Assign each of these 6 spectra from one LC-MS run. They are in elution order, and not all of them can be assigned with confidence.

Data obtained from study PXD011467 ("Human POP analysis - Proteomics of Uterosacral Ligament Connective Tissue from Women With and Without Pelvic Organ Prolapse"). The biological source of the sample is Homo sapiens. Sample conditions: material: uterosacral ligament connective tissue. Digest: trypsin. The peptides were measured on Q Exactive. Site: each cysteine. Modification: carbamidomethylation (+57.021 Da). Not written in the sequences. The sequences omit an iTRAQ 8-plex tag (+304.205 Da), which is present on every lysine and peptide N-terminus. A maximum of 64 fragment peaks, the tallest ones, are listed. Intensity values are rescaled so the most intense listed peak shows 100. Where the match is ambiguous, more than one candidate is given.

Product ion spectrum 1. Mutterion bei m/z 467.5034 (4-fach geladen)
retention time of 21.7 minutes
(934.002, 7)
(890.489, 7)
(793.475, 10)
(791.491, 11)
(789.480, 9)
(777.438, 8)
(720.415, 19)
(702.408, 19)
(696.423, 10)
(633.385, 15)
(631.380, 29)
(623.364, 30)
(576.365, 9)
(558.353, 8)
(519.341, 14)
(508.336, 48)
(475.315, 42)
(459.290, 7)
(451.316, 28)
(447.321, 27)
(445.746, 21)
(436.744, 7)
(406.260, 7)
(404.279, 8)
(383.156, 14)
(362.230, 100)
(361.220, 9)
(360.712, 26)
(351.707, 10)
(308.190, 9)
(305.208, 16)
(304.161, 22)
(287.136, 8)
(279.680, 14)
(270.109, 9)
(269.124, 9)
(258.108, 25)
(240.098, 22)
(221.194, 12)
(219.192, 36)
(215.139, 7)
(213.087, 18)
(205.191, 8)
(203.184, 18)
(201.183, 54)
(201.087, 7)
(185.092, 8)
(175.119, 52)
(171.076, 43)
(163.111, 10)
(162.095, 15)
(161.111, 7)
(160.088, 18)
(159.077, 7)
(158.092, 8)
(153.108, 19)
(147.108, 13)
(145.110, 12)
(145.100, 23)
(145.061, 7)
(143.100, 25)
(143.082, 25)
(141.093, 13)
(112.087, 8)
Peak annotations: 451.32 (y1) | 508.34 (y2) | 623.36 (y3) | 360.71 (y4²⁺) | 777.44 (y5) | 445.75 (y6²⁺) | 362.23 (b1) | 475.32 (b2) | 576.37 (b3) | 633.39 (b4) | 720.42 (b5) | 890.49 (b7) | 351.71 (y4-H2O²⁺) | 436.74 (y6-H2O²⁺) | 558.35 (b3-H2O) | 702.41 (b5-H2O) | 447.32 (a2) | 934.00 (p²⁺) | 240.10 (internal-GSP(+15.99)-H2O) | 258.11 (internal-GSP(+15.99)) | 270.11 (internal-GPD) | 383.16 (internal-P(+15.99)GPD)
Likeliest peptide: GLTGSP(+15.99)GSP(+15.99)GPDGK [70%]

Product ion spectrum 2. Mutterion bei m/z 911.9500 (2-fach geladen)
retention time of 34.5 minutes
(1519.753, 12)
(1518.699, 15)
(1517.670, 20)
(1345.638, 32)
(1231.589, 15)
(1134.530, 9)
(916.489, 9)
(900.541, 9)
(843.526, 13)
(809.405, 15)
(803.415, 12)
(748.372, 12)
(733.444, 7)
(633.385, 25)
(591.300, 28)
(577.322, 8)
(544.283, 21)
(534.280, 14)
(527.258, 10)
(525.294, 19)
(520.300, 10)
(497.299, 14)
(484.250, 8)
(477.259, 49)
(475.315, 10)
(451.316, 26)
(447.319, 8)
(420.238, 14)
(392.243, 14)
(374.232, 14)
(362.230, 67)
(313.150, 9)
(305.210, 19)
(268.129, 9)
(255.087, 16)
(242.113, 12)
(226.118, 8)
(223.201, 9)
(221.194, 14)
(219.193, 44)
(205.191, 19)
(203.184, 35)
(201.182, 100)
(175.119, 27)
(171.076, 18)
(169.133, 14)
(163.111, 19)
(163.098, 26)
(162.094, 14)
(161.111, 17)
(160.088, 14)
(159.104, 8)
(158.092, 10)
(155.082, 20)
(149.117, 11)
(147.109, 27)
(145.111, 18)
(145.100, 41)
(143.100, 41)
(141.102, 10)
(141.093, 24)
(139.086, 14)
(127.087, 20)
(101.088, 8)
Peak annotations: 175.12 (y1) | 544.28 (y6) | 748.37 (y8) | 1134.53 (y12) | 1231.59 (y13) | 1345.64 (y15) | 362.23 (b1) | 477.26 (b2) | 534.28 (b3) | 591.30 (b4) | 158.09 (y1-NH3) | 527.26 (y6-NH3) | 242.11 (internal-P(+15.99)GA) | 313.15 (internal-P(+15.99)GAA) | 305.21 (intact tag)
Likeliest peptide: GDGGPPGMTGFP(+15.99)GAAGR picked at isotope +1 [70%]

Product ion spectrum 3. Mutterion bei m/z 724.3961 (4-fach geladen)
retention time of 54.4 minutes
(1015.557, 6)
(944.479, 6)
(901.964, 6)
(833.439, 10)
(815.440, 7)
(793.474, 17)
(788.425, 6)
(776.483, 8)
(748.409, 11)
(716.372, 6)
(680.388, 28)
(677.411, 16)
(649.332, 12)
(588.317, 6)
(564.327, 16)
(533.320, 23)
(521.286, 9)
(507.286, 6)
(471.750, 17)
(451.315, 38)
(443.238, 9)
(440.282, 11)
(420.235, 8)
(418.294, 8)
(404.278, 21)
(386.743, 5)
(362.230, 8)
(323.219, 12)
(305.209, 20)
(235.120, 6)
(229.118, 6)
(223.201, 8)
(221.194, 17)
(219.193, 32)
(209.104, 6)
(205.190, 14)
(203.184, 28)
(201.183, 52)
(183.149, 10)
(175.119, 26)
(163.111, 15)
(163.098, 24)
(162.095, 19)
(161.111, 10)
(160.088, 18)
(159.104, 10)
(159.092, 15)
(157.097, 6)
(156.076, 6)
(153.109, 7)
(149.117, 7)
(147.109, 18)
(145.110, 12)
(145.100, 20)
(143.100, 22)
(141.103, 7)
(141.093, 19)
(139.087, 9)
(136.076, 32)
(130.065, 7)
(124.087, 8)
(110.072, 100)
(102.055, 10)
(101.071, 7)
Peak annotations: 175.12 (y1) | 588.32 (y5) | 716.37 (y6) | 815.44 (y7) | 944.48 (y8) | 833.44 (y12²⁺) | 901.96 (y13²⁺) | 404.28 (b1) | 533.32 (b2) | 680.39 (b3) | 793.47 (b4) | 101.07 (Q immonium) | 102.06 (E immonium) | 110.07 (H immonium)
Likeliest peptide: VEFLLNAHSSKDEVQN(+0.98)AVQR picked at isotope +1 [20%]; else VEFLLNAHSSKDEVQNAVQ(+0.98)R picked at isotope +1 [15%]

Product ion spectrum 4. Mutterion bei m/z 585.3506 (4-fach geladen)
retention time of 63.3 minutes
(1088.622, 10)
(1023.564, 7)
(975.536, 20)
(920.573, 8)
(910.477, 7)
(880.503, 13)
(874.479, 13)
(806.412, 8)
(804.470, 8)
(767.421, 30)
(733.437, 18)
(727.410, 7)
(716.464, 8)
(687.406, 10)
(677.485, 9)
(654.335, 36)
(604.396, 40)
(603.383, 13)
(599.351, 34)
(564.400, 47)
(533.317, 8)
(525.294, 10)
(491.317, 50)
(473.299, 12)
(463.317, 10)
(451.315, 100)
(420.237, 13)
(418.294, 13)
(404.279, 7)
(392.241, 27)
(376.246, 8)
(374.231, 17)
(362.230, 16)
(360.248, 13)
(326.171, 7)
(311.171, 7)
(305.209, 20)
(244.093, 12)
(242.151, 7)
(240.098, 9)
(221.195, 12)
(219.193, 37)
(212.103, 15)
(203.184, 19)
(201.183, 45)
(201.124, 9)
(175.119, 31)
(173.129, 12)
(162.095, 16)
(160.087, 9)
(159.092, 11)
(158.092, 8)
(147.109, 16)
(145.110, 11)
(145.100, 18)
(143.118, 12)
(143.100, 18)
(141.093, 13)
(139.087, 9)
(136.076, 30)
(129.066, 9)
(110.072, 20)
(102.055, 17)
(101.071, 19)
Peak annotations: 451.32 (y1) | 564.40 (y2) | 677.49 (y3) | 920.57 (y5) | 392.24 (b1) | 491.32 (b2) | 604.40 (b3) | 733.44 (b4) | 975.54 (b7) | 1088.62 (b8) | 473.30 (b2-H2O) | 463.32 (a2) | 101.07 (Q immonium) | 102.06 (E immonium) | 305.21 (intact tag)
Likeliest peptide: SVIEQGGIQTVDQLIK picked at isotope +2 [98%]
Taxon: Homo sapiens

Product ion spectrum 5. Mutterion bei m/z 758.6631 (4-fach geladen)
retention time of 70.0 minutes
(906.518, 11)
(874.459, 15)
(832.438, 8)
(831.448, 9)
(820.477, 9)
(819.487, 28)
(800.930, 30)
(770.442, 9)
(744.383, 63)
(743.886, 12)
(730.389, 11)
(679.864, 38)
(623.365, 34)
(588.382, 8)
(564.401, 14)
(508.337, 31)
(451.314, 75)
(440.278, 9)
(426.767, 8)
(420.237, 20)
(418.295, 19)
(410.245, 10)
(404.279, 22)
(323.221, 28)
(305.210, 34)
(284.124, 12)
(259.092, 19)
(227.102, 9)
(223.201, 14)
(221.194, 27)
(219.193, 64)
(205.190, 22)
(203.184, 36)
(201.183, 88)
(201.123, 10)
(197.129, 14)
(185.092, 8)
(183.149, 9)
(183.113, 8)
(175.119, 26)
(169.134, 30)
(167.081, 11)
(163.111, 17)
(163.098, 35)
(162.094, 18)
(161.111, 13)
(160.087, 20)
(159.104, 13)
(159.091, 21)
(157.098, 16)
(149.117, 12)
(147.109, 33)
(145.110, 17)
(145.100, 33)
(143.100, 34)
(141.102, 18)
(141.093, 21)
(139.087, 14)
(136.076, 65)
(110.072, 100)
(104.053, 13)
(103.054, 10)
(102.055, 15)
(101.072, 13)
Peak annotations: 451.31 (y1) | 508.34 (y2) | 623.37 (y3) | 819.49 (y5) | 410.25 (y5²⁺) | 906.52 (y6) | 420.24 (b1) | 426.77 (b2²⁺) | 679.86 (b6²⁺) | 744.38 (b7²⁺) | 800.93 (b8²⁺) | 874.46 (b9²⁺) | 102.06 (E immonium) | 104.05 (M immonium) | 136.08 (Y immonium) | 305.21 (intact tag)
Likeliest peptide: DKPMYDEIFYTLSPVDGK picked at isotope +1 [99%]
Taxon: Homo sapiens

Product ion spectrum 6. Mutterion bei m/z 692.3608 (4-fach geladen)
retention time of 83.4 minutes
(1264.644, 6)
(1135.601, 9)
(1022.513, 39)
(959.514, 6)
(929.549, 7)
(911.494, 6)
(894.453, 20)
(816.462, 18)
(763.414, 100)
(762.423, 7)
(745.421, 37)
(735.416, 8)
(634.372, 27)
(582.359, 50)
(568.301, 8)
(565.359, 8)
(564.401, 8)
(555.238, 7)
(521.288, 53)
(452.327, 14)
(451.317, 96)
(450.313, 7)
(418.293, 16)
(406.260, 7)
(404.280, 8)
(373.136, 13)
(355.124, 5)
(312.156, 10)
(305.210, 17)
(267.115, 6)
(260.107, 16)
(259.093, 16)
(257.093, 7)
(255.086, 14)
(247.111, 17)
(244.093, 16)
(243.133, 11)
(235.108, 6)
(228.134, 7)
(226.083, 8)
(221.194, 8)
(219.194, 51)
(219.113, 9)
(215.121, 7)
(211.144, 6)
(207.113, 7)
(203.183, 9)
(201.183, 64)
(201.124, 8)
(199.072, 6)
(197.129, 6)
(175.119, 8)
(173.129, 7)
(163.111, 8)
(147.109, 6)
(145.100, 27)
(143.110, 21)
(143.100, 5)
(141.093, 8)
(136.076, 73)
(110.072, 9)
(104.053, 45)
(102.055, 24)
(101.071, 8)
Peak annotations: 451.32 (y1) | 582.36 (y2) | 745.42 (y3) | 816.46 (y4) | 929.55 (y5) | 406.26 (b1) | 521.29 (b2) | 634.37 (b3) | 763.41 (b4) | 894.45 (b5) | 1022.51 (b6) | 1135.60 (b7) | 1264.64 (b8) | 735.42 (a4) | 173.13 (internal-SL-CO) | 201.12 (internal-SL) | 207.11 (internal-AY-CO) | 226.08 (internal-NE-H2O) | 228.13 (internal-LN) | 235.11 (internal-AY) | 243.13 (internal-LE) | 244.09 (internal-NE) | 259.09 (internal-EE) | 260.11 (internal-MQ) | 355.12 (internal-NEE-H2O) | 373.14 (internal-NEE) | 101.07 (Q immonium) | 102.06 (E immonium) | 104.05 (M immonium) | 136.08 (Y immonium) | 305.21 (intact tag)
Likeliest peptide: TDLEMQIESLNEELAYMK picked at isotope +1 [95%]